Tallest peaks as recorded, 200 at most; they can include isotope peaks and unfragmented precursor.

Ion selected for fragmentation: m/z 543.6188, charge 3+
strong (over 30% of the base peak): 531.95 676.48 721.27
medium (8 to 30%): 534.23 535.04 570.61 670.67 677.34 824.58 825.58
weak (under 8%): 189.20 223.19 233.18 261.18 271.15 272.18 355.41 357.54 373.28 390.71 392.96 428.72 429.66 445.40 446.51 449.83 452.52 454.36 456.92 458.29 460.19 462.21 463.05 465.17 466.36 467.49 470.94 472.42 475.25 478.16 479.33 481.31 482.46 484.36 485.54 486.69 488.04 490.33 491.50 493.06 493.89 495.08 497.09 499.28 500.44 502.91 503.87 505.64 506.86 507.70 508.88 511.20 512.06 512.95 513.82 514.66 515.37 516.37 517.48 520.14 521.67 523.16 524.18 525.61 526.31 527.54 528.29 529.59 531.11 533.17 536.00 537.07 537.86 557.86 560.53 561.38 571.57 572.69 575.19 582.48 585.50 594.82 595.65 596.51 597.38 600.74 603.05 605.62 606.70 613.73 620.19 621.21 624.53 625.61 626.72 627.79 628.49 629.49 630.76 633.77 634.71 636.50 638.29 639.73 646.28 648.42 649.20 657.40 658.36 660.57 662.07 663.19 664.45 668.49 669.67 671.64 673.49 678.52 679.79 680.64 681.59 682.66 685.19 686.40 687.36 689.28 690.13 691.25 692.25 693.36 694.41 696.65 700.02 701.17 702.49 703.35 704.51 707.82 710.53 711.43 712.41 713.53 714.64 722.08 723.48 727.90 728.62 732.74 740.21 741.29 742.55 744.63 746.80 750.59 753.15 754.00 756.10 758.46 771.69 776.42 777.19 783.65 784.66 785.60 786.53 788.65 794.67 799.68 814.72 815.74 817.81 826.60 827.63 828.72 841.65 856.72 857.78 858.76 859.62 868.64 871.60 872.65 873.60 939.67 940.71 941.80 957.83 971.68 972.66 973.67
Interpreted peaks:
454.36: y4
570.61: y12²⁺
670.67: y14²⁺ +TV
721.27: y15²⁺ +T
Top candidate: STTTVGLGQAMGAHLGK
Assignment confidence: good, 95%
Next best: none in contention
Bonds covered: 4 of 16 | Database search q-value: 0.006

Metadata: Organism(s): Selaginella moellendorffii. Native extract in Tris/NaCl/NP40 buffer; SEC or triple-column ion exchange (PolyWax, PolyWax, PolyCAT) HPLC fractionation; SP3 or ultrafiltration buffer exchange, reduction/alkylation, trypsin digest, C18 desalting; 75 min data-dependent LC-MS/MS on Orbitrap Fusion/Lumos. Sample details: run type: fraction series; material: green tissue; extract: native protein extract, size exclusion chromatography; fraction: SEC fraction 23. Proteolysis was carried out with trypsin. Note that the instrument was Orbitrap Fusion Lumos. Fragments were measured at unit resolution, so match them within 0.5 m/z.